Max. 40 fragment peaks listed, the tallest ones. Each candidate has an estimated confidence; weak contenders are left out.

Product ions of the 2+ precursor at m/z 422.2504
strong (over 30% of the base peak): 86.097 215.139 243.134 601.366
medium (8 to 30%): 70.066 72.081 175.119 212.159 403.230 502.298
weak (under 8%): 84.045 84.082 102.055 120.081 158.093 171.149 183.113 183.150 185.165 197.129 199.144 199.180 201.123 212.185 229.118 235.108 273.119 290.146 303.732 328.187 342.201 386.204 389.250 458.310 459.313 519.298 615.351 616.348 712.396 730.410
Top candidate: LEVVLDR, 99%
Modified residues: none
Precursor mass error: +0.1 ppm
Bond coverage: 6 of 6
Protein match: 3-hydroxyacyl-[acyl-carrier-protein] dehydratase FabZ (fabZ, A0A3F3GZP6)
Position in protein: 107-113
Residues whose order the peaks leave open: none
Matched peaks: 175.119: y1 | 290.146: y2 | 403.230: y3 | 502.298: y4 | 601.366: y5 | 730.410: y6 | 243.134: b2 | 342.201: b3 | 158.093: y1-17 | 273.119: y2-17 | 386.204: y3-17 | 712.396: y6-18 | 215.139: a2 | 171.149: internal VV-28 | 199.144: internal VV | 201.123: internal EV-28 | 229.118: internal EV | 328.187: internal EVV | 72.081: imm(V) | 84.045: imm(E-18) | 86.097: imm(L/I) | 102.055: imm(E)

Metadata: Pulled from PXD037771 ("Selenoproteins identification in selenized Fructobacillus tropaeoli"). The material is from Fructobacillus tropaeoli. The sample: strain: CRL 2034; material: cell-free extract; medium: MRSf; time: 24 h growth; extract: size-exclusion chromatography selenium peak fraction, trypsin digest. Digestion: trypsin. The instrument in this experiment was Q Exactive HF; ions were fragmented by HCD.